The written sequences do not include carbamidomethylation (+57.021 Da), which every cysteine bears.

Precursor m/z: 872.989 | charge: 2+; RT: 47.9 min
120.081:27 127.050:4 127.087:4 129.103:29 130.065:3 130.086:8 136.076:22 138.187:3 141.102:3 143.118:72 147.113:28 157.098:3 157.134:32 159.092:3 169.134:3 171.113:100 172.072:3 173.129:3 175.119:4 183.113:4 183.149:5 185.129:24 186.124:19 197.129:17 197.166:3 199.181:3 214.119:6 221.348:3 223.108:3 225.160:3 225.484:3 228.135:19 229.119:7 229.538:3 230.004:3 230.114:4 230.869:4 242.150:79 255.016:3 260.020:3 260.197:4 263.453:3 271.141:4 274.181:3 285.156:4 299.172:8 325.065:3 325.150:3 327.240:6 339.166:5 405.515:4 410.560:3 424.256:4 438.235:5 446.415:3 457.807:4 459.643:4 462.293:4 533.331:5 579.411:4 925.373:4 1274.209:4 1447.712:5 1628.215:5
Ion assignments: y1-H2O = 129.103, y1-NH3 = 130.086, a2 = 143.118, y1 = 147.113, LA-CO internal = 157.134, b2 = 171.113, LA internal = 185.129, NV-CO internal = 186.124, NV internal = 214.119, LN internal = 228.135, VE internal = 229.119, b3 = 242.150, y2 = 260.197, ALN internal = 299.172, y4 = 462.293, y5 = 533.331
Putative IDs: {"GLALNVTDVESIATTLK": "90%"}
Formula: C76H133N19O27 | Calculated mass: 1743.9618 Da | Intensity explained: 66% | Bonds covered: 6 of 16 | Taxon: Vibrio anguillarum | Order not fixed by the main ion series: G1-L2, L4-I12

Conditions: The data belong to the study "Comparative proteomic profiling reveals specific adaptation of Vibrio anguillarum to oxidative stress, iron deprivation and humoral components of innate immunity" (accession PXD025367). The sample was prepared from Vibrio anguillarum. Proteins were proteolysed with trypsin. Peptides were fragmented with HCD and the spectra were recorded on Q Exactive.